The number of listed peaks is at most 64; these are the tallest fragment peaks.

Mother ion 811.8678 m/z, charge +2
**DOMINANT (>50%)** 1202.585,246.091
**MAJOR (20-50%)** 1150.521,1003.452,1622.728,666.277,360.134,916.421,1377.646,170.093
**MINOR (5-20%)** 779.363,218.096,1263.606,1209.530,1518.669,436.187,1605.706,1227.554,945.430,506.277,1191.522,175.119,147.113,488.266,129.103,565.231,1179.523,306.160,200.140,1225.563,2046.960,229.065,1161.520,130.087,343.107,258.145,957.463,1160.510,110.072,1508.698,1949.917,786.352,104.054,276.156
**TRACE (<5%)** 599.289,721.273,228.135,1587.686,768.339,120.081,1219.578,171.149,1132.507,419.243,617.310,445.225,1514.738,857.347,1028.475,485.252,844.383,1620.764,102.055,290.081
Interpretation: NMNLFSHITEC[+57.0215]EK - almost certain
Elemental formula: C68H107N19O23S2
Theoretical neutral mass: 1621.7229 Da
Mass error: -1.1 ppm
Intensity explained: 58%
Bond coverage: 12 of 12
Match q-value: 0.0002
Organism: Trypanosoma brucei
Precursor neutral mass: 1621.721 Da
Ion assignments:
147.11 → y1
276.16 → y2
436.19 → y3
565.23 → y4
666.28 → y5
779.36 → y6
916.42 → y7
1003.45 → y8
1150.52 → y9
1263.61 → y10
1377.65 → y11
1508.70 → y12
246.09 → b2
360.13 → b3
844.38 → b7
957.46 → b8
129.10 → y1-H2O
130.09 → y1-NH3
258.15 → y2-H2O
1132.51 → y9-H2O
229.07 → b2-NH3
343.11 → b3-NH3
218.10 → a2
1622.73 → p
200.14 → internal NL-CO
228.14 → internal NL
290.08 → internal EC[+57.0215]
485.25 → internal LFSH
102.06 → imm E
104.05 → imm M
110.07 → imm H
120.08 → imm F

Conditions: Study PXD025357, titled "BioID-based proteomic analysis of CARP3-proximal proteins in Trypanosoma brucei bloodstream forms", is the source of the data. organism=Trypanosoma brucei. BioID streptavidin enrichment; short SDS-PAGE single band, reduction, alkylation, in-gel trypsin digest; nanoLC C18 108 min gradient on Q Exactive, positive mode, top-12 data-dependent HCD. The sample: material: cells; time: bloodstream form. The peptides result from digestion with trypsin. Tandem mass spectra were obtained on Q Exactive. Charge deconvolution was applied to those fragments whose charge was readable.